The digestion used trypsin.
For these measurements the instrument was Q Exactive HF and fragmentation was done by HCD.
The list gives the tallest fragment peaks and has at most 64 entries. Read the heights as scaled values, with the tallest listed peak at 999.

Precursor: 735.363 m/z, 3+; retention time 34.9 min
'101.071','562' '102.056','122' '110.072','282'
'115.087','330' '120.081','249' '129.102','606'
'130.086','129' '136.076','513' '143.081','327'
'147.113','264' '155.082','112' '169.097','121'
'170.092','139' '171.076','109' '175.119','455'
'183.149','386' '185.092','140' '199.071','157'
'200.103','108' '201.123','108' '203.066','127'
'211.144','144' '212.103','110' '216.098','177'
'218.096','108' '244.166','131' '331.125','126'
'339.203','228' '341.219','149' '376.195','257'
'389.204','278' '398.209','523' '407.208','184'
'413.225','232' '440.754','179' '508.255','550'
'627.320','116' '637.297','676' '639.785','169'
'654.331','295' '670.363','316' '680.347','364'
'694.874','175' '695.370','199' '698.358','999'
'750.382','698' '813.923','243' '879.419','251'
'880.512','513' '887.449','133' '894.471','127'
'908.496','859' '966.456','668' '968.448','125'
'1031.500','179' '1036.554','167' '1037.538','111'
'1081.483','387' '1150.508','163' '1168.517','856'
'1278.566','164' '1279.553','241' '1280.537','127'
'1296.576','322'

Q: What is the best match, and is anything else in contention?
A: AAGGRPSTPIQSDSELETTMR [99%]

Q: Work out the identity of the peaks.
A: Q immonium = 101.071, E immonium = 102.056, a2 = 115.087, b2 = 143.081, y1 = 175.119, internal PI-CO = 183.149, internal PS = 185.092, b3 = 200.103, internal SD = 203.066, internal PI = 211.144, internal QS = 216.098, internal QSD = 331.125, internal PIQ = 339.203, b9^2 = 398.209, y3 = 407.208, b5 = 413.225, y4 = 508.255, y5 = 637.297, y11-H2O^2 = 639.785, a8 = 670.363, b8-H2O = 680.347, b8 = 698.358, y6 = 750.382, y7 = 879.419, b10 = 908.496, y8 = 966.456, y19^2 = 1031.500, b11 = 1036.554, y9 = 1081.483, y10-H2O = 1150.508, y10 = 1168.517, y11-H2O = 1278.566, y11-NH3 = 1279.553, y11 = 1296.576

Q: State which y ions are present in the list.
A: y1, y3, y4, y5, y6, y7, y8, y9, y10, y11 and y19.

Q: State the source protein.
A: phosphatidate phosphatase (Lpin, Q8SXP0), residues 397 to 417 (other genes whose proteins hold it: 1).

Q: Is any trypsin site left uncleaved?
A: The peptide contains none.